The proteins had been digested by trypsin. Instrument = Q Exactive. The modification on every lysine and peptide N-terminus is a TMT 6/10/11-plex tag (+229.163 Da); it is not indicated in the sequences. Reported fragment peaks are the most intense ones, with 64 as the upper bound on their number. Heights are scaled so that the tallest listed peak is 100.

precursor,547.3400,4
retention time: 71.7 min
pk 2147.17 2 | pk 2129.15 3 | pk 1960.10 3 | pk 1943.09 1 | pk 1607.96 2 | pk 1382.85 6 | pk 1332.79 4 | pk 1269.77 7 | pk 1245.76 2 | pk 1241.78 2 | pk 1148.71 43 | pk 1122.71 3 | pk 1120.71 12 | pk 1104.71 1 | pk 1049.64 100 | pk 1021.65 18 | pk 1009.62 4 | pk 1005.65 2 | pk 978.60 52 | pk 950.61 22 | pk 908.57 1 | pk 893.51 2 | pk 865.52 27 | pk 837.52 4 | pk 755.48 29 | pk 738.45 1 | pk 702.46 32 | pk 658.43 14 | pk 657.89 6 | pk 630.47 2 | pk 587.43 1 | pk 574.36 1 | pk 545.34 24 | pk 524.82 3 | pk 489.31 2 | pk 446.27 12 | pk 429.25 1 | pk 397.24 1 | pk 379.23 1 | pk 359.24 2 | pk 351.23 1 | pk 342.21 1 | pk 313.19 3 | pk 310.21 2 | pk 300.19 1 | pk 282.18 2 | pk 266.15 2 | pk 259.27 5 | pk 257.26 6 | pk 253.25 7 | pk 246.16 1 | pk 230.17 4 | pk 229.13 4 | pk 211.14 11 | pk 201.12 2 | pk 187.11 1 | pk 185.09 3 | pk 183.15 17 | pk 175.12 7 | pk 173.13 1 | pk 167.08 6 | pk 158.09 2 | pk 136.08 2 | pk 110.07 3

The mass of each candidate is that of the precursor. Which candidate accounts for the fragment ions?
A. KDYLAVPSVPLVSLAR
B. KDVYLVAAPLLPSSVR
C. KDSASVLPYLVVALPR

A
Matched b and y ions by option: 15 for A, 3 for B and 3 for C.

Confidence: near certain, 99%
Fragment matches: 136.08 [imm Y] | 158.09 [y1-17] | 167.08 [PS-18 internal] | 173.13 [SL-28 internal] | 175.12 [y1] | 183.15 [PL-28 internal] | 185.09 [PS internal] | 187.11 [SV internal] | 201.12 [SL internal] | 211.14 [PL internal] | 229.13 [y2-17] | 230.17 [whole tag] | 246.16 [y2] | 282.18 [LVS-18 internal] | 300.19 [LVS internal] | 310.21 [VPL internal] | 342.21 [y3-17] | 359.24 [y3] | 397.24 [SVPL internal] | 429.25 [y4-17] | 446.27 [y4] | 545.34 [y5] | 587.43 [b1] | 657.89 [b8-18^2+] | 658.43 [y6] | 702.46 [b2] | 738.45 [y7-17] | 755.48 [y7] | 837.52 [a3] | 865.52 [b3] | 950.61 [a4] | 978.60 [b4] | 1021.65 [a5] | 1049.64 [b5] | 1120.71 [a6] | 1148.71 [b6] | 1245.76 [b7] | 1332.79 [b8]